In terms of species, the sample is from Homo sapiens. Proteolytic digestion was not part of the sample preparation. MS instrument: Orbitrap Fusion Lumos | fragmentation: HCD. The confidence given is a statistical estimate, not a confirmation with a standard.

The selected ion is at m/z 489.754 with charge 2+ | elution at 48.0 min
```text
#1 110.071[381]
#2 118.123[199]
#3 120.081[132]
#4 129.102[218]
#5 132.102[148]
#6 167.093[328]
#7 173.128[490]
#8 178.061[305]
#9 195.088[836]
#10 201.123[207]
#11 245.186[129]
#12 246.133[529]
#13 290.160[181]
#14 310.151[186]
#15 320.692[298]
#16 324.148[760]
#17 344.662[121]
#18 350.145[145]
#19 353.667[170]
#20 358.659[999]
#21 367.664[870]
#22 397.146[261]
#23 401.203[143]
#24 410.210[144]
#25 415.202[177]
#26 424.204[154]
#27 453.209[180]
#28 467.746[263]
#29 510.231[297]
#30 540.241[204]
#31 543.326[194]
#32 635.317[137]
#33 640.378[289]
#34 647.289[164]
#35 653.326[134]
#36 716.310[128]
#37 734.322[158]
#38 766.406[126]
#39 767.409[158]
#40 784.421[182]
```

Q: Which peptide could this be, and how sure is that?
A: GHSDIHSLL, 0.99

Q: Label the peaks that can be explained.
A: 358.66 (b7-H2O²⁺), 367.66 (b7²⁺), 195.09 (b2), 324.15 (b6²⁺), 173.13 (SL-CO internal), 110.07 (imm H), 167.09 (a2), 510.23 (b5), 397.15 (b4), 201.12 (SL internal), 784.42 (y7), 453.21 (HSDI internal), 415.20 (b8-H2O²⁺), 647.29 (b6), 734.32 (b7), 424.20 (b8²⁺), 132.10 (y1), 245.19 (y2), 716.31 (b7-H2O), 766.41 (y7-H2O)

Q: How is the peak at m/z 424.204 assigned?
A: The ion at m/z 424.204 is b8²⁺, corresponding to the first 8 residues (GHSDIHSL), charge 2+.

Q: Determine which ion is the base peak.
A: Assignment for m/z 358.659: b7-H2O²⁺, i.e. the first 7 residues (GHSDIHS), charge 2+ after loss of water.

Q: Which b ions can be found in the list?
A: b2, b4, b5, b6, b7 and b8.

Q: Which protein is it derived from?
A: Transcription factor 12 (TCF12, Q99081), residues 428 to 436.